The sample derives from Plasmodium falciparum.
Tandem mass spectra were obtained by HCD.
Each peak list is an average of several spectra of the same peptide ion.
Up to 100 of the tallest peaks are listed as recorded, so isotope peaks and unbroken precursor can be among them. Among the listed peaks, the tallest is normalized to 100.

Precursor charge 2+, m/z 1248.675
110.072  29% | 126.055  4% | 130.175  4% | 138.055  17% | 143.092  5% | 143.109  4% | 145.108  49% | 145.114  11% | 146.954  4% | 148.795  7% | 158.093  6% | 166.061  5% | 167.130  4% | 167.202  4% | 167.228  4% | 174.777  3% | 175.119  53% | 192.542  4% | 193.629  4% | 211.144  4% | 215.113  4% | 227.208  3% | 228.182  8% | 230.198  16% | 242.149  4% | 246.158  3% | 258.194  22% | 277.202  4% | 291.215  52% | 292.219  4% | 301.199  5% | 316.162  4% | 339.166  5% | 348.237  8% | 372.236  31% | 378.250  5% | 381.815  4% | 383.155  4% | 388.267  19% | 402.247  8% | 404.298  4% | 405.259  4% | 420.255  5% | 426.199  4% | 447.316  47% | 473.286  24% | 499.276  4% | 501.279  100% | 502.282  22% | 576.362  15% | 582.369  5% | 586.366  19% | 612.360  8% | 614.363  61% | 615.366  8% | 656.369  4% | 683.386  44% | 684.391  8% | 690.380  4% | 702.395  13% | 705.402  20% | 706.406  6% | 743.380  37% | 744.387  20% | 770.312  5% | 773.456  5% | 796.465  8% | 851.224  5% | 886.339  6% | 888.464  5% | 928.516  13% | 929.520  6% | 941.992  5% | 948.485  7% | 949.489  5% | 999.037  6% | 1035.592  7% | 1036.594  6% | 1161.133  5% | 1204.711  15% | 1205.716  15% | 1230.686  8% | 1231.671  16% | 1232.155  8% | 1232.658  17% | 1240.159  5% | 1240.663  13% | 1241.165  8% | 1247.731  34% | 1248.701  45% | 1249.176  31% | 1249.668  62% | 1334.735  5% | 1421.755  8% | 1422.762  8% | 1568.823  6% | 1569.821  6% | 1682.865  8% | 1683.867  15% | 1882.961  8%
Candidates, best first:
1) (itraq4)-LNELSLNFSNK(itraq4)NEEEK(itraq4)R 99%
PTMs: an iTRAQ 4-plex tag on the N-terminus, an iTRAQ 4-plex tag on K11 and an iTRAQ 4-plex tag on K16; Elemental formula: C99[13C]9H178N29[15N]3O35; Monoisotopic mass: 2495.3345 Da; Explained intensity: 51%; Order taken from the database: S5-L6, N10-K11, N12-E13
What each peak is: tag ion = 145.108 | y1-NH3 = 158.093 | y1 = 175.119 | a1 = 230.198 | b1 = 258.194 | b2 = 372.236 | EK(itraq4) internal = 402.247 | y2 = 447.316 | a3 = 473.286 | b3 = 501.279 | b3+i = 502.282 | y3 = 576.362 | a4 = 586.366 | b4 = 614.363 | b4+i = 615.366 | b5-H2O = 683.386 | b5-H2O+i = 684.391 | y4 = 705.402 | y4+i = 706.406 | b6-H2O = 796.465 | b7 = 928.516 | b7+i = 929.520 | y13^2 = 941.992 | y6 = 948.485 | y6+i = 949.489 | parent-NH3^2 = 1240.159 | parent-NH3^2+i = 1240.663 | parent-NH3^2+2i = 1241.165 | y8 = 1334.735 | y9 = 1421.755 | y9+i = 1422.762 | y10 = 1568.823 | y10+i = 1569.821 | y11 = 1682.865 | y11+i = 1683.867 | y13 = 1882.961